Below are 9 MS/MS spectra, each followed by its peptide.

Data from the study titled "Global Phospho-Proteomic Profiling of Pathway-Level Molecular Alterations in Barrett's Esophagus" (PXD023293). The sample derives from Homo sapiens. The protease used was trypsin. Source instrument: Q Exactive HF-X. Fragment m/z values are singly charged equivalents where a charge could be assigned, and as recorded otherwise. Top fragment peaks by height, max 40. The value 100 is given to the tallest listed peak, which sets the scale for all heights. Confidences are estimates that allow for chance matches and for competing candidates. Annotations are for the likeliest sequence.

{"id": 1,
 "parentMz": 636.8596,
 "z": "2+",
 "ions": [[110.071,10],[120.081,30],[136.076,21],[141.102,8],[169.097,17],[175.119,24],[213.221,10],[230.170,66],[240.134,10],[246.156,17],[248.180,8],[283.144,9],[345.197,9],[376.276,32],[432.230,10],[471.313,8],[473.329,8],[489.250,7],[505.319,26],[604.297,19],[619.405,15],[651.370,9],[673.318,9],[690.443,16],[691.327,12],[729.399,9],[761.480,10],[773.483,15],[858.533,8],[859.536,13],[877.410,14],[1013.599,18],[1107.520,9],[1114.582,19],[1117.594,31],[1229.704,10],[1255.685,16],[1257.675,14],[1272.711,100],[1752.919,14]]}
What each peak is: 175.119 is y1+ +R | 471.313 is b2+ +[TMT6plex]-LQ | 729.399 is b4+ +EE | 1272.711 is prec+ | 230.170 is whole tag
Sequence: [TMT6plex]-LQEEAQGLR [highly likely, 90%]

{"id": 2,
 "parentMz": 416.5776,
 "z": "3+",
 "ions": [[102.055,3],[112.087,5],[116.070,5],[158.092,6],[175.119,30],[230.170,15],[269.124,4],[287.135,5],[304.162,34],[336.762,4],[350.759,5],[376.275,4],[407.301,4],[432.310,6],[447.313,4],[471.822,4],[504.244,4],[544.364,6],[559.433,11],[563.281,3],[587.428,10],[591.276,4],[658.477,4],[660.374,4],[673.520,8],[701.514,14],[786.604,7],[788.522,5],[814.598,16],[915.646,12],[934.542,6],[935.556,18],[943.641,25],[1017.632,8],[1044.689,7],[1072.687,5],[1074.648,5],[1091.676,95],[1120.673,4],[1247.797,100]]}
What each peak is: 376.275 is y1+ +K[TMT6plex] | 447.313 is y2+ +A | 544.364 is y3+ +P | 504.244 is b2+ +[TMT6plex]-C[Carbamidomethyl]N | 591.276 is b3+ +S | 563.281 is a3+ | 230.170 is whole tag
Sequence: [TMT6plex]-C[Carbamidomethyl]NSLPAK[TMT6plex] [highly likely, 90%]

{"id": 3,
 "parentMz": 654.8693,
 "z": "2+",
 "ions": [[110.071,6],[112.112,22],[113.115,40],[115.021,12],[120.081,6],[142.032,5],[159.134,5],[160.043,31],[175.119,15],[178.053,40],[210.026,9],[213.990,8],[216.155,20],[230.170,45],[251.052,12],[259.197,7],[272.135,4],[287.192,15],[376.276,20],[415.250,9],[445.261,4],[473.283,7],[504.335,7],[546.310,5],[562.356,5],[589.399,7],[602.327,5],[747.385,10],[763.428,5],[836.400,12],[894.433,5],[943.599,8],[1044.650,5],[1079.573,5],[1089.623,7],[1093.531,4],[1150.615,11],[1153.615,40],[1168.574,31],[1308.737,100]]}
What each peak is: 376.276 is y1+ +K[TMT6plex] | 562.356 is y2+ +W | 763.428 is y4+ +SN | 287.192 is b1+ +[TMT6plex]-G | 445.261 is b3+ +SA | 546.310 is b4+ +T | 747.385 is b6+ +SN | 259.197 is a1+ | 1308.737 is prec+ | 230.170 is whole tag
Sequence: [TMT6plex]-GSATSNWK[TMT6plex] [highly likely, 90%]

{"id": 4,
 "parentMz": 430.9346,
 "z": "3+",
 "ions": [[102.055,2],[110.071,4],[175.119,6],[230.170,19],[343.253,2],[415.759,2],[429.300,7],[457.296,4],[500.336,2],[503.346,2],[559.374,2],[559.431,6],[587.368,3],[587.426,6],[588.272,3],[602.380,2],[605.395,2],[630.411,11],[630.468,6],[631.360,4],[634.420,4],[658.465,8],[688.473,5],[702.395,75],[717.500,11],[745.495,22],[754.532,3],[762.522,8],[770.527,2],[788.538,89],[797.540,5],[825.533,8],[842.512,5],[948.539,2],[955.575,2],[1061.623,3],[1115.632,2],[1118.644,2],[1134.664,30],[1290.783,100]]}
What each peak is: 175.119 is y1+ +R | 948.539 is y6+ | 343.253 is b1+ +[TMT6plex]-L | 457.296 is b2+ +N | 602.380 is y3-NH3+ | 429.300 is a2+ | 1290.783 is prec+ | 230.170 is whole tag
Sequence: [TMT6plex]-LNSQSK[TMT6plex]R [highly likely, 90%]

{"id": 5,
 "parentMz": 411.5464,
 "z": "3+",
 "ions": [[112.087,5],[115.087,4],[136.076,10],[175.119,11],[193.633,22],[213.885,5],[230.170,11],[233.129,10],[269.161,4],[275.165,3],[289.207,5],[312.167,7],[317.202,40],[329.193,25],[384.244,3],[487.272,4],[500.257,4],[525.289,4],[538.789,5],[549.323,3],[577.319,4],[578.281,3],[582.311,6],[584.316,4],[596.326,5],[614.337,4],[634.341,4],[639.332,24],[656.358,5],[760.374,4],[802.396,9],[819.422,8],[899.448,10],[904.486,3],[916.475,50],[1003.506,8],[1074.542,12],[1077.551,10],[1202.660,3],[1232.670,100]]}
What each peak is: 175.119 is y1+ +R | 584.316 is y5+ | 317.202 is b1+ +[TMT6plex]-S | 578.281 is b3+ +TC[Carbamidomethyl] | 289.207 is a1+ | 112.087 is imm. R-NH3 | 230.170 is whole tag
Sequence: [TMT6plex]-STC[Carbamidomethyl]APSPQR [highly likely, 90%]

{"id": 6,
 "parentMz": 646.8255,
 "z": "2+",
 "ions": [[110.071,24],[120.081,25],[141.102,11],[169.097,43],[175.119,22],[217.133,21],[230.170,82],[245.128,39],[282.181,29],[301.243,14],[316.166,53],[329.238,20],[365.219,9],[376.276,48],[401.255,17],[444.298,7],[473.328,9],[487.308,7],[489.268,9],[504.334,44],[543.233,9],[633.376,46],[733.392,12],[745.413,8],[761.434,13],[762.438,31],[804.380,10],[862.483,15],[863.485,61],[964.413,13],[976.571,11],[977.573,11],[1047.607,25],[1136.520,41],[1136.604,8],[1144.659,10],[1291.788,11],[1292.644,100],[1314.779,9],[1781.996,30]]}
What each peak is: 175.119 is y1+ +R | 804.380 is y6+ | 964.413 is y7+ +C[Carbamidomethyl] | 329.238 is b1+ +[TMT6plex]-V | 489.268 is b2+ +C[Carbamidomethyl] | 733.392 is b4+ +PF | 543.233 is y4-NH3+ | 301.243 is a1+ | 1292.644 is prec+ | 120.081 is imm. F | 230.170 is whole tag
Sequence: [TMT6plex]-VC[Carbamidomethyl]PFPQC[Carbamidomethyl]R [highly likely, 90%]

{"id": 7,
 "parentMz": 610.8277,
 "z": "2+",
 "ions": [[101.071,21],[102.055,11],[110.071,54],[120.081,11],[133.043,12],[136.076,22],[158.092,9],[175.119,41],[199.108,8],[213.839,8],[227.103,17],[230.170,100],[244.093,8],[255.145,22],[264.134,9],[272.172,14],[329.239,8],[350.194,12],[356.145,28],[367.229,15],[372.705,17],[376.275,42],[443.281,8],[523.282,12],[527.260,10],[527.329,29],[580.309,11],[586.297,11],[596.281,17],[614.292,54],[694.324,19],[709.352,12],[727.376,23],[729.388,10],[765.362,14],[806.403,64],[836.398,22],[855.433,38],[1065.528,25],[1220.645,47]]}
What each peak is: 175.119 is y1+ +R | 272.172 is y2+ +P | 527.329 is y5+ +AAI | 729.388 is y7+ +SD | 694.324 is b4+ | 765.362 is b5+ +A | 836.398 is b6+ +A | 158.092 is y1-NH3+ | 255.145 is y2-NH3+ | 1220.645 is prec+ | 120.081 is imm. F | 230.170 is whole tag
Sequence: [TMT6plex]-FDSDAAIPR [almost certain, 99%]

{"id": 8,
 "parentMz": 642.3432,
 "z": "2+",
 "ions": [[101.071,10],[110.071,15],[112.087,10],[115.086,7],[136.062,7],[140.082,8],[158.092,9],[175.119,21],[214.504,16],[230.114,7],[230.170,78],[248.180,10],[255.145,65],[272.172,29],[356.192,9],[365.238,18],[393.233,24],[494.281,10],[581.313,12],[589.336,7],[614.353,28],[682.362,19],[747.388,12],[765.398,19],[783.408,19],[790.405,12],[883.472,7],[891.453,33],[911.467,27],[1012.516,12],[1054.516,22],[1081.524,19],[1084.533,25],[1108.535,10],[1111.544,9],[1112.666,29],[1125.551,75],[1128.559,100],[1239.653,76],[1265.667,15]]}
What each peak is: 175.119 is y1+ +R | 272.172 is y2+ +P | 790.405 is y7+ | 891.453 is y8+ +T | 393.233 is b1+ +[TMT6plex]-Y | 494.281 is b2+ +T | 581.313 is b3+ +S | 682.362 is b4+ +T | 783.408 is b5+ +T | 911.467 is b6+ +Q | 1012.516 is b7+ +T | 158.092 is y1-NH3+ | 255.145 is y2-NH3+ | 356.192 is y3-NH3+ | 765.398 is b5-H2O+ | 365.238 is a1+ | 883.472 is a6+ | 101.071 is imm. Q | 112.087 is imm. R-NH3 | 230.170 is whole tag
Sequence: [TMT6plex]-YTSTTQTPR [almost certain, 99%]

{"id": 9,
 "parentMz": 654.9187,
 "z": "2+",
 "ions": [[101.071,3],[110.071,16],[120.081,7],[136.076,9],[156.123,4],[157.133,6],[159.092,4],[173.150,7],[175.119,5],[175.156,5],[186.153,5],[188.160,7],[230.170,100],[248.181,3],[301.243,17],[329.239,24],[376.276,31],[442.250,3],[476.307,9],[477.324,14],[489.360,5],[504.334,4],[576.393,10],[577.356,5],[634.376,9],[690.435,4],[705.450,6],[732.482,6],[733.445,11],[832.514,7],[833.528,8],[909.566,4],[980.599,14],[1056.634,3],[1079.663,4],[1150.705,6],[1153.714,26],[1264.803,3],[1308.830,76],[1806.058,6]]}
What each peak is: 376.276 is y1+ +K[TMT6plex] | 477.324 is y2+ +T | 576.393 is y3+ +V | 732.482 is y5+ +GV | 833.528 is y6+ +T | 980.599 is y7+ +F | 329.239 is b1+ +[TMT6plex]-V | 476.307 is b2+ +F | 577.356 is b3+ +T | 634.376 is b4+ +G | 733.445 is b5+ +V | 832.514 is b6+ +V | 301.243 is a1+ | 705.450 is a5+ | 1308.830 is prec+ | 120.081 is imm. F | 230.170 is whole tag
Sequence: [TMT6plex]-VFTGVVTK[TMT6plex] [almost certain, 99%]